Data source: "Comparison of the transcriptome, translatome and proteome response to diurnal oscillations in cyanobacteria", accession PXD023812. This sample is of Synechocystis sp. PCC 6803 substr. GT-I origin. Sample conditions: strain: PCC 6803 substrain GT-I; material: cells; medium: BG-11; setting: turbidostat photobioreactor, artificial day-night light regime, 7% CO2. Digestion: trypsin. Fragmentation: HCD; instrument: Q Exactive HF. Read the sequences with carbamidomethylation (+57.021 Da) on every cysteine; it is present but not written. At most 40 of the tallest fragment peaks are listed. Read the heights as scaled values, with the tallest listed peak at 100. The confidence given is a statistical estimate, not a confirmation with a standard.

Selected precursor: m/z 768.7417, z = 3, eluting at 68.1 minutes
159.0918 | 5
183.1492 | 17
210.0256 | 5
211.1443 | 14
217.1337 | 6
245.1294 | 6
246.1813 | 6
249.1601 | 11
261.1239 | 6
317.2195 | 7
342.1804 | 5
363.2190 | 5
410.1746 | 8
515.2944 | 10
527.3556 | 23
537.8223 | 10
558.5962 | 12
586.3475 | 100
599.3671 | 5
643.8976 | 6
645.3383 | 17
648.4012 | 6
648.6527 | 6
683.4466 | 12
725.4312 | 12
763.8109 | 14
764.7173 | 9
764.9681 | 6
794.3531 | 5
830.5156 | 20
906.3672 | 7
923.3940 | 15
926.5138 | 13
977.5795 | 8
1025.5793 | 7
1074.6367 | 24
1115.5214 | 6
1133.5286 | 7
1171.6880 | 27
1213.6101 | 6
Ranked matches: {"YLAGMGNSEPLPPFFGVPIAVK": "very likely"}
PTMs: none
Molecular formula: C110H166N24O28S
Theoretical neutral mass: 2303.2024 Da
Error: +0.4 ppm
Explained intensity: 72%
Species: Synechocystis sp.
Residues whose order the peaks leave open: Y1-S8, P10-L11, G16-V17, P18-I19, V21-K22
Annotation:
  586.35 y(11) 2+
  1171.69 y(11)
  1074.64 y(10)
  527.36 y(5)
  830.52 y(8)
  183.15 PL-CO internal
  645.34 PPFFGV internal
  923.39 b(9)
  211.14 PL internal
  683.45 y(7)
  249.16 a(2)
  537.82 y(10) 2+
  977.58 y(9)
  317.22 y(3)
  906.37 b(9)-NH3
  1133.53 b(11)
  246.18 y(2)
  245.13 PF internal
  217.13 PF-CO internal
  1115.52 b(11)-H2O
  342.18 PPF internal
  794.35 b(8)